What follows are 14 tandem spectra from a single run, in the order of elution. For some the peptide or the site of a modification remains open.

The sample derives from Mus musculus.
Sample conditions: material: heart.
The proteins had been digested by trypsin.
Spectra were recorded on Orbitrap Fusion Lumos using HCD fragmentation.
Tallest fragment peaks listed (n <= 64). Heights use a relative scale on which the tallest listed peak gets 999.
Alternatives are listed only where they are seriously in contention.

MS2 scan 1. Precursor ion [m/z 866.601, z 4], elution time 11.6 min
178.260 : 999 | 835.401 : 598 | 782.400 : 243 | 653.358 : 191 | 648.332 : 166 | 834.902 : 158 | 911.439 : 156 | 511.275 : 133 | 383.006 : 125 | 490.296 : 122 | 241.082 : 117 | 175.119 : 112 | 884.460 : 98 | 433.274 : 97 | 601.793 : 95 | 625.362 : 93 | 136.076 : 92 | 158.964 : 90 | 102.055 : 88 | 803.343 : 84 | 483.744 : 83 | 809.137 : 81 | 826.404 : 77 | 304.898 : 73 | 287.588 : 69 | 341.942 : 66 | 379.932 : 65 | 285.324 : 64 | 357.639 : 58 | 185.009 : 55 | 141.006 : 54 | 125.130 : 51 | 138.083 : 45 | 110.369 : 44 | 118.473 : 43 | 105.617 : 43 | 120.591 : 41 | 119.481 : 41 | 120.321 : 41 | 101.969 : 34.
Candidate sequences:
1) [TMTpro]-QGYEEEEDDDDDDGDDDSTEHVHQAHR picked at isotope +1, 90%
Assignments: 175.12 y1; 511.28 y4; 648.33 y5; 884.46 y7; 433.27 b1; 490.30 b2; 653.36 b3; 782.40 b4; 911.44 b5; 625.36 a3; 102.06 Imm-E; 136.08 Imm-Y

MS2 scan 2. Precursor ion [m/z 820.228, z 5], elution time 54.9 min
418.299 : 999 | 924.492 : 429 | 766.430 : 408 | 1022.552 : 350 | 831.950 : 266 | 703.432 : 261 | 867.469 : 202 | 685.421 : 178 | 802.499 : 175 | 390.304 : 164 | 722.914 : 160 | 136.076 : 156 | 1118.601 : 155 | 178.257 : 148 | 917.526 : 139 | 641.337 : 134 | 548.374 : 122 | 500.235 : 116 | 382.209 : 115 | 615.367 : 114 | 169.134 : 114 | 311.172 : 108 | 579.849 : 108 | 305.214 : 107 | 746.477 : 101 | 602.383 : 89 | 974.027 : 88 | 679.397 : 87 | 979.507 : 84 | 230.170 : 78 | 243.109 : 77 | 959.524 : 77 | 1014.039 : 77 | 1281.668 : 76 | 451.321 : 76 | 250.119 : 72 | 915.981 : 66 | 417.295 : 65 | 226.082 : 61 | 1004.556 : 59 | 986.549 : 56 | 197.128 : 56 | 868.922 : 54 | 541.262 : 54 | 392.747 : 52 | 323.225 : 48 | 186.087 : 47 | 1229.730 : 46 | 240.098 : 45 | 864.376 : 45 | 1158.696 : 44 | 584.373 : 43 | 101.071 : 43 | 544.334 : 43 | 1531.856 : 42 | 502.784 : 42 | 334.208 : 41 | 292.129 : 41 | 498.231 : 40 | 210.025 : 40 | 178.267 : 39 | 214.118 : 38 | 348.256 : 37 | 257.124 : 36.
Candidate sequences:
1) [TMTpro]-IPSTVDSNYQQSSVNQPVNAMSSQAANARPTPK[TMTpro] picked at isotope +1, 90%
Assignments: 451.32 y1; 548.37 y2; 746.48 y4; 544.33 y7^2+; 1158.70 y8; 579.85 y8^2+; 1229.73 y9; 615.37 y9^2+; 679.40 y10^2+; 722.91 y11^2+; 1531.86 y12; 766.43 y12^2+; 831.95 y13^2+; 867.47 y14^2+; 924.49 y15^2+; 974.03 y16^2+; 1022.55 y17^2+; 418.30 b1; 602.38 b3; 703.43 b4; 802.50 b5; 917.53 b6; 1004.56 b7; 1118.60 b8; 1281.67 b9; 915.98 y15-NH3^2+; 1014.04 y17-NH3^2+; 584.37 b3-H2O; 685.42 b4-H2O; 986.55 b7-H2O; 390.30 a1; 169.13 int PV-CO; 186.09 int NA; 197.13 int PV; 214.12 int VN; 243.11 int NQ; 257.12 int QQ; 292.13 int YQ; 311.17 int PVN; 382.21 int PVNA; 500.24 int PSTVD; 101.07 Imm-Q; 136.08 Imm-Y; 305.21 intact tag

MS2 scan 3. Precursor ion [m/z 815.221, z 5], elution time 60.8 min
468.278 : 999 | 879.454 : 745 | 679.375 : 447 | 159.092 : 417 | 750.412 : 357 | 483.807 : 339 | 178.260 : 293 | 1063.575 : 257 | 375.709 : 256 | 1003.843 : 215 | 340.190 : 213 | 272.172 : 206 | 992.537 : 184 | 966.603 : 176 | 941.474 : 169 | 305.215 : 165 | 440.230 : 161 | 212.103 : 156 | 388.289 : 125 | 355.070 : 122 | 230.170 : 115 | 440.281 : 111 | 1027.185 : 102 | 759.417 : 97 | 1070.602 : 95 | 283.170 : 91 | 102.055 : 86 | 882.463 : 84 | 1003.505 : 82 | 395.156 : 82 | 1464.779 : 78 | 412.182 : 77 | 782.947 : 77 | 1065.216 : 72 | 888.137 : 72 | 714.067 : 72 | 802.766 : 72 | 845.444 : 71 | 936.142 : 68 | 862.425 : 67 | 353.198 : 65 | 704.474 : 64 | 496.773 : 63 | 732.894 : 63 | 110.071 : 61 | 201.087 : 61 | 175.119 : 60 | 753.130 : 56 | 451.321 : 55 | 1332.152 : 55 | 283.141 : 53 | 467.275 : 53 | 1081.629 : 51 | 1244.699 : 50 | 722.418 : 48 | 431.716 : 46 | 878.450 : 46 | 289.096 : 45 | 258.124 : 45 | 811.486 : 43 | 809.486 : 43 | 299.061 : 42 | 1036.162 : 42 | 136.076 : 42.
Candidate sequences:
1) [TMTpro]-YPNAELAWC[Carbamidomethyl]QEEHK[TMTpro]NQGYYDYVK[TMTpro]PR picked at isotope +1, 90%
Assignments: 175.12 y1; 272.17 y2; 704.47 y3; 966.60 y5; 483.81 y5^2+; 1081.63 y6; 1244.70 y7; 1464.78 y9; 732.89 y9^2+; 759.42 y13^3+; 845.44 y15^3+; 888.14 y16^3+; 941.47 y17^3+; 1003.51 y18^3+; 1027.19 y19^3+; 468.28 b1; 679.38 b3; 750.41 b4; 879.45 b5; 992.54 b6; 1063.58 b7; 862.43 b5-NH3; 440.28 a1; 722.42 a4; 201.09 int AE; 212.10 int PN; 258.12 int AW; 283.14 int PNA; 289.10 int C[Carbamidomethyl]Q; 412.18 int PNAE; 102.06 Imm-E; 110.07 Imm-H; 136.08 Imm-Y; 159.09 Imm-W; 305.22 intact tag; 1003.84 y18^3+ isotope

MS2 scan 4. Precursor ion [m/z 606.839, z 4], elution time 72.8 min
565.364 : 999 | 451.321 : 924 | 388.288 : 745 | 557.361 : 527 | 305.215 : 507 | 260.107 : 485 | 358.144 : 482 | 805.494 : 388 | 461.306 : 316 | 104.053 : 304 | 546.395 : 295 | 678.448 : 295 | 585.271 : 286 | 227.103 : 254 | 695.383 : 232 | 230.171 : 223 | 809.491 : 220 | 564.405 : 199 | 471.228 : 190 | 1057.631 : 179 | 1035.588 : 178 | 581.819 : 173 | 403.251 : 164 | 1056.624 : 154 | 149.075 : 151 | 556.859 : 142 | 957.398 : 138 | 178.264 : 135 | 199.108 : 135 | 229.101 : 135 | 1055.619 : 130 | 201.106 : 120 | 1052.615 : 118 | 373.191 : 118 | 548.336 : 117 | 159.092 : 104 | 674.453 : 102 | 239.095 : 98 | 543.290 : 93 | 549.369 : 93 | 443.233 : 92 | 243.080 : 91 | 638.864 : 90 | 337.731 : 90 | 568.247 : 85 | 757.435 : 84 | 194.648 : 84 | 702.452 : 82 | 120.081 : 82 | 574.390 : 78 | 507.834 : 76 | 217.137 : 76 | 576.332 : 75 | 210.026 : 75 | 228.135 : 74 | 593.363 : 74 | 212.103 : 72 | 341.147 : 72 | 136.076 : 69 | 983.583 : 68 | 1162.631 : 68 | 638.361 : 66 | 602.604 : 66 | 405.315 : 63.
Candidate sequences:
1) MQLK[TMTpro]PMEINPEMLNK[TMTpro], 99%
Assignments: 451.32 y1; 565.36 y2; 678.45 y3; 809.49 y4; 1035.59 y6; 260.11 b2; 373.19 b3; 805.49 b4; 403.25 b4^2+; 1162.63 b7; 581.82 b7^2+; 638.36 b8^2+; 695.38 b9^2+; 548.34 y2-NH3; 243.08 b2-NH3; 341.15 int NPE; 358.14 int PME; 471.23 int PMEI; 585.27 int PMEIN; 674.45 int QLK[TMTpro]; 104.05 Imm-M; 305.22 intact tag; 638.86 b8^2+ isotope

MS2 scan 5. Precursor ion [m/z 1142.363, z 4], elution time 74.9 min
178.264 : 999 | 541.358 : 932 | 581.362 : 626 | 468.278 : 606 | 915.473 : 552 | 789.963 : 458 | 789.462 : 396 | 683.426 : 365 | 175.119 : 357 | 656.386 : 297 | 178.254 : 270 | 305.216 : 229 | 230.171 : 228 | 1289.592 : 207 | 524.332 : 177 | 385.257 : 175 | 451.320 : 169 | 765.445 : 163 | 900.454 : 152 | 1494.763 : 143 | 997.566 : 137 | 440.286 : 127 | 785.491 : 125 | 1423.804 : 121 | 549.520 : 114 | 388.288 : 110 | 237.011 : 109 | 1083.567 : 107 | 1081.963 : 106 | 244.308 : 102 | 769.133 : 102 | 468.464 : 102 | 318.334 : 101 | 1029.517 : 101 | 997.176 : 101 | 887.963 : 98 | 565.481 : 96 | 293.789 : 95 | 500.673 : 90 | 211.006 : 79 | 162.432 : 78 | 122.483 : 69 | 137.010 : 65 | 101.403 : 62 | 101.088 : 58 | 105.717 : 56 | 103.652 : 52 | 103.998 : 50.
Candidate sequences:
1) [TMTpro]-YLPSPAK[TMTpro]PDPNLYNTLDLN[Deamidated]GGK[TMTpro]GGPGDEDDPLRR picked at isotope +1, 85%
Assignments: 175.12 y1; 541.36 y4; 656.39 y5; 900.45 y7; 915.47 y15^2+; 1494.76 y25^2+; 468.28 b1; 581.36 b2; 765.45 b4; 683.43 b7^2+; 789.46 b9^2+; 524.33 y4-NH3; 440.29 a1; 305.22 intact tag; 789.96 b9^2+ isotope

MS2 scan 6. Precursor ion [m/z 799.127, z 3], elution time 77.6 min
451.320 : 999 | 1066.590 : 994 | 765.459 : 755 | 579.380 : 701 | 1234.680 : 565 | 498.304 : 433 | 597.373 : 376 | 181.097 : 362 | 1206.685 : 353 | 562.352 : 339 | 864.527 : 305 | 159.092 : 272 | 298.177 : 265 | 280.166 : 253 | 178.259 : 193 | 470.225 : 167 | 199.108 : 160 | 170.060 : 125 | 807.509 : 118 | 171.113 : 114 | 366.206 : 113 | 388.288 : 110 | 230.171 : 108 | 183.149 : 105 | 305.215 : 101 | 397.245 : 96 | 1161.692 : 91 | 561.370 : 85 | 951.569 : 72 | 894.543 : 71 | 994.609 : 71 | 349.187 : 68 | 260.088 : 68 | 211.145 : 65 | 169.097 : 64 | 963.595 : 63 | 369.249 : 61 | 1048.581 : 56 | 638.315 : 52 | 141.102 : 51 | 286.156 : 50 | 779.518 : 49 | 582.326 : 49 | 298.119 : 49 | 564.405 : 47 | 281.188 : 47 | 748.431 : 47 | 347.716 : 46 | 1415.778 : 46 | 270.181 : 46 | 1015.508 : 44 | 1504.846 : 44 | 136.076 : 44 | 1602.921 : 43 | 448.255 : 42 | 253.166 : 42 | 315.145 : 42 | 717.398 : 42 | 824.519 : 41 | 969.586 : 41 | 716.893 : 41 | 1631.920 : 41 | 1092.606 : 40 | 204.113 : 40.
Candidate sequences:
1) LRLDVPISGDPAPTVVWQK[TMTpro], 99%
Assignments: 451.32 y1; 579.38 y2; 765.46 y3; 864.53 y4; 963.60 y5; 1161.69 y7; 498.30 b4; 597.37 b5; 347.72 b6^2+; 807.51 b7; 894.54 b8; 951.57 b9; 1066.59 b10; 582.33 b11^2+; 1234.68 b12; 716.89 b14^2+; 561.37 y2-H2O; 562.35 y2-NH3; 748.43 y3-NH3; 253.17 b2-NH3; 1048.58 b10-H2O; 779.52 a7; 1206.69 a12; 141.10 int PA-CO; 169.10 int PA; 171.11 int PT-CO; 181.10 int PT-H2O; 183.15 int PI-CO; 199.11 int PT; 211.15 int PI; 260.09 int SGD; 280.17 int PIS-H2O; 286.16 int VW; 298.18 int PIS; 315.15 int WQ; 397.25 int VPIS; 470.23 int PISGD; 159.09 Imm-W; 305.22 intact tag; 717.40 b14^2+ isotope

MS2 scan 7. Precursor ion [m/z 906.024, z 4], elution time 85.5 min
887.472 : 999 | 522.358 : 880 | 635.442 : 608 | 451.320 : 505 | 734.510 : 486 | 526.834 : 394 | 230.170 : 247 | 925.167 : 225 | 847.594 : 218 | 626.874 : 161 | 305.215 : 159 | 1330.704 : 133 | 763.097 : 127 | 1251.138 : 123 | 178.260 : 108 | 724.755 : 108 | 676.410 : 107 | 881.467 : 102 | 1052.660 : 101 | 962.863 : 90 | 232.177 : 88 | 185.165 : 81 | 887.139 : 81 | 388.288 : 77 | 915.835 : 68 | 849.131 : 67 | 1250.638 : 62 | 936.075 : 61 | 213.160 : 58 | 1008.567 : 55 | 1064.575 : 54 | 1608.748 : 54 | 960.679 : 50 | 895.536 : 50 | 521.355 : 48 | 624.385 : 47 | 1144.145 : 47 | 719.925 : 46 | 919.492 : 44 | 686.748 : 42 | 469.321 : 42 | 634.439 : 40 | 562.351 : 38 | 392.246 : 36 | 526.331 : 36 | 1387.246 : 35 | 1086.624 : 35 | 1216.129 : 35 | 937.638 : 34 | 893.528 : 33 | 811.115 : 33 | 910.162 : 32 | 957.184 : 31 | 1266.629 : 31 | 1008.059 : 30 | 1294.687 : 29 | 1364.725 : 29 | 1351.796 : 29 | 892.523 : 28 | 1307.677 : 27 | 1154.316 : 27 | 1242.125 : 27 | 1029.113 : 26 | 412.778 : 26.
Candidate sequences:
1) [TMTpro]-SK[TMTpro]LDAEVSK[TMTpro]WDDSGNDIIVLAK[TMTpro] picked at isotope +1, 99%
Assignments: 451.32 y1; 522.36 y2; 635.44 y3; 734.51 y4; 847.59 y5; 960.68 y6; 392.25 b1; 412.78 b2^2+; 937.64 b3; 469.32 b3^2+; 1052.66 b4; 526.83 b4^2+; 562.35 b5^2+; 626.87 b6^2+; 676.41 b7^2+; 719.93 b8^2+; 936.08 b9^2+; 624.39 b9^3+; 1029.11 b10^2+; 1086.62 b11^2+; 724.76 b11^3+; 1144.15 b12^2+; 763.10 b12^3+; 811.12 b14^3+; 849.13 b15^3+; 1330.70 b16^2+; 887.47 b16^3+; 1387.25 b17^2+; 925.17 b17^3+; 962.86 b18^3+; 185.17 int IV-CO; 213.16 int IV; 305.22 intact tag

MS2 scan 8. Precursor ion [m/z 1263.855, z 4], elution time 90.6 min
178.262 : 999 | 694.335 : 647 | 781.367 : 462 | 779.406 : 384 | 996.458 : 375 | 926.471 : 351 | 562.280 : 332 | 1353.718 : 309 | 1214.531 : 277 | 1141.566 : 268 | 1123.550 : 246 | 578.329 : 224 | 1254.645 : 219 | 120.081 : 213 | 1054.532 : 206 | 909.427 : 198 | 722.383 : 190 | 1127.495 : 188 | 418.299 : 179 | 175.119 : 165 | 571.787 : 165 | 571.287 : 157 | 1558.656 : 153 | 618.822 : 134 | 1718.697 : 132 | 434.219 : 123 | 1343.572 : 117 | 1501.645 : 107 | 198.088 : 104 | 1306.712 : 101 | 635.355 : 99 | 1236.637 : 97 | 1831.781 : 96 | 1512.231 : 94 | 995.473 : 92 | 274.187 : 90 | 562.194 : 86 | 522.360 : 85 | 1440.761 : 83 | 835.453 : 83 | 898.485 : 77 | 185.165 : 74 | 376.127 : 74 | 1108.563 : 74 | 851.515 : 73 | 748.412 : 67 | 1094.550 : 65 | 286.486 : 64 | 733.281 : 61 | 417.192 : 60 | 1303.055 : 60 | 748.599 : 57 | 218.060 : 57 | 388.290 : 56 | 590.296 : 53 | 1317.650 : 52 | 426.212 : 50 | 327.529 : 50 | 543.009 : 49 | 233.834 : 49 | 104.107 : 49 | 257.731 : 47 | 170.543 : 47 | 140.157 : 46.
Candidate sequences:
1) [TMTpro]-LC[Carbamidomethyl]GSGFQSIVSGC[Carbamidomethyl]QEIC[Carbamidomethyl]SK[TMTpro]DAEVVLC[Carbamidomethyl]GGTESMSQSPYC[Carbamidomethyl]VR picked at isotope +1, 95%
2) [TMTpro]-LC[Carbamidomethyl]GSGFQSIVSGC[Carbamidomethyl]Q[Deamidated]EIC[Carbamidomethyl]SK[TMTpro]DAEVVLC[Carbamidomethyl]GGTESMSQSPYC[Carbamidomethyl]VR, 5%
Assignments, assuming the first: 175.12 y1; 274.19 y2; 434.22 y3; 694.34 y5; 781.37 y6; 909.43 y7; 996.46 y8; 1127.50 y9; 1214.53 y10; 1343.57 y11; 1501.65 y13; 1558.66 y14; 1718.70 y15; 1831.78 y16; 418.30 b1; 578.33 b2; 635.36 b3; 722.38 b4; 779.41 b5; 926.47 b6; 1054.53 b7; 1141.57 b8; 1254.65 b9; 1353.72 b10; 1440.76 b11; 417.19 y3-NH3; 1123.55 b8-H2O; 1236.64 b9-H2O; 898.49 a6; 218.06 int C[Carbamidomethyl]G; 376.13 int C[Carbamidomethyl]GGT; 748.41 int K[TMTpro]DAE; 120.08 Imm-F

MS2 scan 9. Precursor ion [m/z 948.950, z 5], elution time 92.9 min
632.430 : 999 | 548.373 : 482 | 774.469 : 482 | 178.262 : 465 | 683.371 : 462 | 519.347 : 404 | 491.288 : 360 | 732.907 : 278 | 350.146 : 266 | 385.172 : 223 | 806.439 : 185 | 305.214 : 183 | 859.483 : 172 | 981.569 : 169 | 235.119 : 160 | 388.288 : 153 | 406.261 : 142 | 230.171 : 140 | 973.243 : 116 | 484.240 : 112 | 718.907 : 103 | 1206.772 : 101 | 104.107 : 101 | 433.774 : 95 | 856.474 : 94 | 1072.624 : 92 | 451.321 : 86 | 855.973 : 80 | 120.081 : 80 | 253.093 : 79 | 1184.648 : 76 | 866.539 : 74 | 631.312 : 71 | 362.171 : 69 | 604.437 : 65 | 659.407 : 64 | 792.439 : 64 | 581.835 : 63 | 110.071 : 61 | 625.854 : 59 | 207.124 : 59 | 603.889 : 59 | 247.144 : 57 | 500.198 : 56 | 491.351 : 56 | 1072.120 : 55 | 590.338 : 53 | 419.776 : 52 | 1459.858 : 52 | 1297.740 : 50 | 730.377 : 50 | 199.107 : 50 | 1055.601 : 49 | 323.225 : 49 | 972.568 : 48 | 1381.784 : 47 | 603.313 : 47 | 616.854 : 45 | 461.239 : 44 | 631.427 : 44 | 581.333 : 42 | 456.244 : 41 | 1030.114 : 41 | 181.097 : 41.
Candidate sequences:
1) [TMTpro]-TILPHDPTADVFVIPAEEK[TMTpro]PVEIQWVK[TMTpro]PEPK[TMTpro] picked at isotope +1, 85%
2) [TMTpro]-TILPHDPTADVFVIPAEEK[TMTpro]PVEIQ[Deamidated]WVK[TMTpro]PEPK[TMTpro], 15%
Assignments, assuming the first: 451.32 y1; 548.37 y2; 774.47 y4; 1206.77 y5; 603.89 y5^2+; 406.26 b1; 519.35 b2; 632.43 b3; 866.54 b5; 433.77 b5^2+; 981.57 b6; 491.29 b6^2+; 590.34 b8^2+; 625.85 b9^2+; 683.37 b10^2+; 732.91 b11^2+; 806.44 b12^2+; 855.97 b13^2+; 659.41 y3-H2O; 972.57 y11-NH3^2+; 581.33 b8-H2O^2+; 616.85 b9-H2O^2+; 491.35 a2; 604.44 a3; 181.10 int PT-H2O; 199.11 int PT; 207.12 int PH-CO; 235.12 int PH; 247.14 int VF; 253.09 int HD; 350.15 int PHD; 362.17 int DVF; 385.17 int DPTA; 461.24 int DVFV; 484.24 int PTADV; 631.31 int PTADVF; 859.48 int PAEEK[TMTpro]; 110.07 Imm-H; 120.08 Imm-F; 305.21 intact tag; 581.84 b8-H2O^2+ isotope; 856.47 b13^2+ isotope

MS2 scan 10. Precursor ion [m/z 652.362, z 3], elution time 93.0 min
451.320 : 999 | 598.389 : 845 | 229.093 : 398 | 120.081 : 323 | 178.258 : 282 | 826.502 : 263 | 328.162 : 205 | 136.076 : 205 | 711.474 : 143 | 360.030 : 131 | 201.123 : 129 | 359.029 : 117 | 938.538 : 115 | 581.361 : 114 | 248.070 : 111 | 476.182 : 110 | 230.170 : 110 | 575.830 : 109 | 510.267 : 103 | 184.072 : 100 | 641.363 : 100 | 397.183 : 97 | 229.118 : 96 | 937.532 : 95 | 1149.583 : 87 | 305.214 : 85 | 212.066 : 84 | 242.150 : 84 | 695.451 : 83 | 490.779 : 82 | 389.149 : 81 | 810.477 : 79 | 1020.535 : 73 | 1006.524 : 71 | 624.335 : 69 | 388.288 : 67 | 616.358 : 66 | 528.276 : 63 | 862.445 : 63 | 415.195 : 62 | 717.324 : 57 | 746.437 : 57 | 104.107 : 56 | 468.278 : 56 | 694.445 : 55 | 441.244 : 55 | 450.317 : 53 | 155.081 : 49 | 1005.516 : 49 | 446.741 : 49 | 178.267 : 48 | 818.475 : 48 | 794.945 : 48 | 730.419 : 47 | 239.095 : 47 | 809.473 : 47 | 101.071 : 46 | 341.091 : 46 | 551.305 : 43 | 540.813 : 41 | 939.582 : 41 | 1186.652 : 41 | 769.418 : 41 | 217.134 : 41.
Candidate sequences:
1) NNVSLLQSC[Carbamidomethyl]IDLFK[TMTpro], 99%
Assignments: 451.32 y1; 598.39 y2; 711.47 y3; 826.50 y4; 939.58 y5; 1186.65 y7; 229.09 b2; 328.16 b3; 415.20 b4; 528.28 b5; 641.36 b6; 769.42 b7; 581.36 y2-NH3; 694.45 y3-NH3; 809.47 y4-NH3; 212.07 b2-NH3; 397.18 b4-H2O; 510.27 b5-H2O; 624.34 b6-NH3; 201.12 int SL; 229.12 int ID; 242.15 int LQ; 248.07 int SC[Carbamidomethyl]; 389.15 int C[Carbamidomethyl]ID; 476.18 int SC[Carbamidomethyl]ID; 101.07 Imm-Q; 120.08 Imm-F; 305.21 intact tag

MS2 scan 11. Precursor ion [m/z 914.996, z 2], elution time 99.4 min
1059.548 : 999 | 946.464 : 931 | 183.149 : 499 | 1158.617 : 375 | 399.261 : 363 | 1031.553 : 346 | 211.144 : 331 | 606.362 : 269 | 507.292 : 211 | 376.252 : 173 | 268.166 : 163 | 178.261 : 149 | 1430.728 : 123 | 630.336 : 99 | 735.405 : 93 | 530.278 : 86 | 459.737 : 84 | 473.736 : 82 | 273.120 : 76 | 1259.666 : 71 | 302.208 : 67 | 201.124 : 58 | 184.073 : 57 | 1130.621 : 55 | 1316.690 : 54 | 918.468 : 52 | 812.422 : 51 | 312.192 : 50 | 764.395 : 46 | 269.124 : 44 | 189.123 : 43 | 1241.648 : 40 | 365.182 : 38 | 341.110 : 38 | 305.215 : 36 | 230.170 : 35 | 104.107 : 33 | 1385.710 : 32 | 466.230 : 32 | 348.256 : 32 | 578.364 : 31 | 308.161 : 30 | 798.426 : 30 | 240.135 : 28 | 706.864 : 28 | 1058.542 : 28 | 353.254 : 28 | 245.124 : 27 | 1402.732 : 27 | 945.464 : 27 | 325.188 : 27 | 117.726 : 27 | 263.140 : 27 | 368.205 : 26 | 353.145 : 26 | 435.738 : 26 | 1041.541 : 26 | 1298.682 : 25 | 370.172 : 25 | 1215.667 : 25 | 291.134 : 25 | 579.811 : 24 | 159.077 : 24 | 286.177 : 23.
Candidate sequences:
1) [TMTpro]-AMVEN[Ammonia-loss]GGLVTGNPLGI, 70%
Assignments: 189.12 y2; 302.21 y3; 399.26 y4; 376.25 b1; 507.29 b2; 606.36 b3; 735.41 b4; 946.46 b7; 1059.55 b8; 1158.62 b9; 1259.67 b10; 1316.69 b11; 1430.73 b12; 1041.54 b8-H2O; 1241.65 b10-H2O; 1298.68 b11-H2O; 348.26 a1; 578.36 a3; 918.47 a7; 1031.55 a8; 1130.62 a9; 1402.73 a12; 159.08 int TG; 183.15 int PL-CO; 201.12 int VT; 211.14 int PL; 268.17 int PLG; 269.12 int GNP; 273.12 int TGN; 325.19 int NPL; 341.11 int EN[Ammonia-loss]GG; 370.17 int TGNP; 305.22 intact tag

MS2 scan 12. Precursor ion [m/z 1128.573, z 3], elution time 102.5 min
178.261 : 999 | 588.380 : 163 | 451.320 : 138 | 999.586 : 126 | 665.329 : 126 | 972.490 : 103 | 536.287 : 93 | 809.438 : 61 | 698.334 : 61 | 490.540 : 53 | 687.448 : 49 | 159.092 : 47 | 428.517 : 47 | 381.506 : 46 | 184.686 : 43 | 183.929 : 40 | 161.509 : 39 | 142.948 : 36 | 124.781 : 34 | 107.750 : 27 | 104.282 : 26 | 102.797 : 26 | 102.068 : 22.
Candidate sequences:
1) [TMTpro]-SGVSSSYVEEMYFAWLENPQSVHK[TMTpro] picked at isotope +1, 85%
Assignments: 451.32 y1; 588.38 y2; 687.45 y3; 999.59 y6; 809.44 b6; 972.49 b7; 159.09 Imm-W

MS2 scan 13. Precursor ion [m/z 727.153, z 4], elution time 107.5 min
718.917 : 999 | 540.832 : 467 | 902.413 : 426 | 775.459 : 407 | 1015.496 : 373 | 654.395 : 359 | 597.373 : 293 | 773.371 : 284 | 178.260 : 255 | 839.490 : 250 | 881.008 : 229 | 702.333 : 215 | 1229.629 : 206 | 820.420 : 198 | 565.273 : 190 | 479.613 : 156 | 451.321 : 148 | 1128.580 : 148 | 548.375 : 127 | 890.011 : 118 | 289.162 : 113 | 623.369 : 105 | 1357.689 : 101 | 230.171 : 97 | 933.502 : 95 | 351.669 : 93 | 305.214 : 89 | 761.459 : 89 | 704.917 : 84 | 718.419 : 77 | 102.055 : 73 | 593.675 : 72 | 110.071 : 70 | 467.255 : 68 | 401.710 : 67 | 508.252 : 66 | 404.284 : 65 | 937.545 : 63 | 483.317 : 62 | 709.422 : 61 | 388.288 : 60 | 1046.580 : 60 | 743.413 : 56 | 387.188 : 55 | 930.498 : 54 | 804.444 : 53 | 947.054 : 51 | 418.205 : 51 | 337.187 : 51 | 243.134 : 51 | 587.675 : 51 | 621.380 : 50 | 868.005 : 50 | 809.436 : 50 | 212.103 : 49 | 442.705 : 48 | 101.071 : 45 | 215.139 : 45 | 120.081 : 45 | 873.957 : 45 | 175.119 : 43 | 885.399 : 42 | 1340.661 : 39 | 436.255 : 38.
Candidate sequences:
1) [TMTpro]-MGPTELLIEMEDWK[TMTpro]GDK[TMTpro] picked at isotope +1, 85%
Assignments: 451.32 y1; 623.37 y3; 621.38 y5^2+; 743.41 y7^2+; 436.26 b1; 820.42 b5; 933.50 b6; 1046.58 b7; 102.06 Imm-E; 305.21 intact tag

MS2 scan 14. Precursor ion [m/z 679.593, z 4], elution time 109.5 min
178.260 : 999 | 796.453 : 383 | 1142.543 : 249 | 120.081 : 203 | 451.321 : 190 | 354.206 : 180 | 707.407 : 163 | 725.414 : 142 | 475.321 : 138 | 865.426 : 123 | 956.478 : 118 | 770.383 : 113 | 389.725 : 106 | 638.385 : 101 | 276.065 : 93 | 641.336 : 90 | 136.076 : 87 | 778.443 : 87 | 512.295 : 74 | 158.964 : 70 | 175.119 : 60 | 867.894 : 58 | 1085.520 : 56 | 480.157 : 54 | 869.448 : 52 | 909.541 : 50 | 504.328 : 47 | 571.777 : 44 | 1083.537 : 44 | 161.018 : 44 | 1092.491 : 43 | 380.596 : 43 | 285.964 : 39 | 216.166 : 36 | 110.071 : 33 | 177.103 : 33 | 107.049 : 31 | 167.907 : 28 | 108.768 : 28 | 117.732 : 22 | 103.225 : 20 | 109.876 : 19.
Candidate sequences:
1) [TMTpro]-GLYSALAGFC[Carbamidomethyl]DIGESVEETVHR picked at isotope +1, 99%
Assignments: 175.12 y1; 512.30 y4; 641.34 y5; 770.38 y6; 869.45 y7; 956.48 y8; 1085.52 y9; 1142.54 y10; 571.78 y10^2+; 867.89 y15^2+; 475.32 b2; 638.39 b3; 725.41 b4; 796.45 b5; 909.54 b6; 707.41 b4-H2O; 778.44 b5-H2O; 276.07 int C[Carbamidomethyl]D; 480.16 int GFC[Carbamidomethyl]D; 110.07 Imm-H; 120.08 Imm-F; 136.08 Imm-Y